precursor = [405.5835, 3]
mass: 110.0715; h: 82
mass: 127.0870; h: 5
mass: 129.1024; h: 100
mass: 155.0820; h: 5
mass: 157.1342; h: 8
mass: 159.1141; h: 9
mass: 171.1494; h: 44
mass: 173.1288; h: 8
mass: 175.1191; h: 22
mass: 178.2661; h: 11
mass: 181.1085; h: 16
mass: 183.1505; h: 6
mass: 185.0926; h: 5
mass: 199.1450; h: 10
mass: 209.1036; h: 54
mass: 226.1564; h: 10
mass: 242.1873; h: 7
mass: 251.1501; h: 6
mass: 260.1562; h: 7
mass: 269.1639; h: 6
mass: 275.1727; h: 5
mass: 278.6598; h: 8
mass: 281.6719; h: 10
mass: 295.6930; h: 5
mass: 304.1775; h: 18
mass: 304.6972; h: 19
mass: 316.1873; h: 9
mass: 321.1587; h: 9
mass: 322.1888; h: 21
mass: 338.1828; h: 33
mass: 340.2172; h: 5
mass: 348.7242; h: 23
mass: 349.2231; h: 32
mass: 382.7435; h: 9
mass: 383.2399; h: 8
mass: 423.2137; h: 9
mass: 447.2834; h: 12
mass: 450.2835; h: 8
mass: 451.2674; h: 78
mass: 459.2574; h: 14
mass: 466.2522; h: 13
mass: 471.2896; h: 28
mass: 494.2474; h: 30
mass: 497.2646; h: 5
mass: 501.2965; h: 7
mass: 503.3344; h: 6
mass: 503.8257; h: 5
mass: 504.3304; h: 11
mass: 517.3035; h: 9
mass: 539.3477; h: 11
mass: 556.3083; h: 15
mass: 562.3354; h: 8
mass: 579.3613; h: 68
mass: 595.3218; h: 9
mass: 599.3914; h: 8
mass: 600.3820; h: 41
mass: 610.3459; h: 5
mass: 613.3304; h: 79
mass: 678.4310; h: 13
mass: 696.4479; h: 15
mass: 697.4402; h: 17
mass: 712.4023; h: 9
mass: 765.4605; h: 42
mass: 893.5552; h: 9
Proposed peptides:
- HAIKSVKIYR 0.99
PTMs: none
Calculated monoisotopic mass: 1213.7295 Da
Intensity explained: 46%
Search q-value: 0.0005
Protein's organism: Homo sapiens
Fragment annotation: 110.0715 Imm-H | 175.1191 y1 | 181.1085 a2 | 209.1036 b2 | 242.1873 IK internal | 260.1562 b5-H2O^2+ | 269.1639 b5^2+ | 281.6719 y4-NH3^2+ | 304.1775 b3-H2O | 321.1587 y2-NH3 | 322.1888 b3 | 338.1828 y2 | 382.7435 b7^2+ | 383.2399 y6^2+ | 447.2834 y7^2+ | 450.2835 b4 | 451.2674 y3 | 503.8257 y8^2+ | 539.3477 y9^2+ | 562.3354 y4-NH3 | 579.3613 y4 | 678.4310 y5 | 765.4605 y6 | 893.5552 y7

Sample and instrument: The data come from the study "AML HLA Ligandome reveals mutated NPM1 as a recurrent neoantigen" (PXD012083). The material is from Homo sapiens. Sample conditions: clinical group: acute myeloid leukemia; extract: HLA-bound peptides (immunoprecipitation). The peptides went into the measurement without being digested by a protease. MS2 fragmentation method: HCD.